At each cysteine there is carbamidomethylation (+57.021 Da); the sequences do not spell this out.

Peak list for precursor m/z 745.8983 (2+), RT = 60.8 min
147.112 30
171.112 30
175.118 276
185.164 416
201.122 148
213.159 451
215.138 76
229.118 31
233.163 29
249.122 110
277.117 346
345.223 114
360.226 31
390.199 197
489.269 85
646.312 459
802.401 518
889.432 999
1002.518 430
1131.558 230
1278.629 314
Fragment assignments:
  175.118 y1+
  345.223 y3+
  646.312 y6+
  802.401 y8+
  889.432 y9+
  1002.518 y10+
  1131.558 y11+
  1278.629 y12+
  213.159 b2+
  360.226 b3+
  489.269 b4+
  185.164 a2+
  171.112 int VA
  201.122 int LS
  249.122 int FE-CO
  277.117 int FE
  390.199 int LFE
Matches:
1. VLFELSGVGEDVAR, firm
Elemental formula: C66H107N17O22
Error: +2.9 ppm
Intensity explained: 97%
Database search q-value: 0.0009
Precursor neutral mass: 1489.782 Da

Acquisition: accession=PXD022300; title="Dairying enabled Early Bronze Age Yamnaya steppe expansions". The sample: organism: Homo sapiens; material: dental calculus (ancient). Protease: trypsin. Source instrument: Q Exactive HF.